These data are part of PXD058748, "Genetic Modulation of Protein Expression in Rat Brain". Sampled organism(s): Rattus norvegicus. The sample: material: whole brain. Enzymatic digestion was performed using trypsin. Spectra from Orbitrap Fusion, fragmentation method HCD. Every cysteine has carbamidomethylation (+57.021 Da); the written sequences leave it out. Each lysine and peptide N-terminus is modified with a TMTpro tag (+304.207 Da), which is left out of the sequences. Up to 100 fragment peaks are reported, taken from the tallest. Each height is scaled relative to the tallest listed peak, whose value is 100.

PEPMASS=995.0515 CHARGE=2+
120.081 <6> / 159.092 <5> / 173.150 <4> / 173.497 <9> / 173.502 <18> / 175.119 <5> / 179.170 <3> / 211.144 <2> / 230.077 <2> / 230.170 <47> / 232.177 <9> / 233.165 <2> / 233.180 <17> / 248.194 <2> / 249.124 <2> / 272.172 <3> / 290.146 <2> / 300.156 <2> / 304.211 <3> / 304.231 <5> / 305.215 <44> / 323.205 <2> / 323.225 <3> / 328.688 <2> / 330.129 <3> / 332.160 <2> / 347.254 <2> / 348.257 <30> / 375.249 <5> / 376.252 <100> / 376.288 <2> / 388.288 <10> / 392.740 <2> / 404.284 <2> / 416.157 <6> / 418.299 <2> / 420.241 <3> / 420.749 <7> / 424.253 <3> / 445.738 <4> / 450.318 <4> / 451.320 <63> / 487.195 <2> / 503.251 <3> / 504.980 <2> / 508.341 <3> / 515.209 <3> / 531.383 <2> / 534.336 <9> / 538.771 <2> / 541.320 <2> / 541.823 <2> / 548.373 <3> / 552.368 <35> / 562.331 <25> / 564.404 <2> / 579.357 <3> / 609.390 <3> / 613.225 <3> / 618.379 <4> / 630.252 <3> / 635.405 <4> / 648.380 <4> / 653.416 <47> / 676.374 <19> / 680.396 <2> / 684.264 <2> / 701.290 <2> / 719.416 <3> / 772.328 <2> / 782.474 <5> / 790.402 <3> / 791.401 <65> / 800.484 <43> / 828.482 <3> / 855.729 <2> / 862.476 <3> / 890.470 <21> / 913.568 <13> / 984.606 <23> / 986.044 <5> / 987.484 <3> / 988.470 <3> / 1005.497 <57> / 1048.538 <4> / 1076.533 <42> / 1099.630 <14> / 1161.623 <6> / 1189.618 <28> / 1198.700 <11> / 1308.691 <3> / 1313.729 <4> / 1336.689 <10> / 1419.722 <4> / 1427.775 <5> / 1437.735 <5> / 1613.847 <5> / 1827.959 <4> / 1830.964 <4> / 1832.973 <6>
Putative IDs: {"AWNDVDALFTTK": "99%"}
PTMs: only the fixed ones
Mass error: +1.0 ppm
Cleavages seen: 11 of 11
Order not shown by the fragments: none
Assigned peaks: 120.081 imm F, 159.092 imm W, 230.077 internal ND, 249.124 internal FT, 300.156 internal DAL, 305.215 whole tag, 330.129 internal DVD, 348.257 a1, 376.252 b1, 416.157 internal WND, 451.320 y1, 534.336 a2, 541.320 y7-H2O++, 541.823 y7-H2O++ isotope, 552.368 y2, 562.331 b2, 635.405 y3-H2O, 648.380 a3, 653.416 y3, 676.374 b3, 782.474 y4-H2O, 791.401 b4, 800.484 y4, 862.476 a5, 890.470 b5, 913.568 y5, 984.606 y6, 986.044 p-H2O++, 987.484 b6-H2O, 988.470 b6-NH3, 1005.497 b6, 1048.538 a7, 1076.533 b7, 1099.630 y7, 1161.623 a8, 1189.618 b8, 1198.700 y8, 1308.691 a9, 1313.729 y9, 1336.689 b9, 1419.722 b10-H2O, 1427.775 y10, 1437.735 b10, 1613.847 y11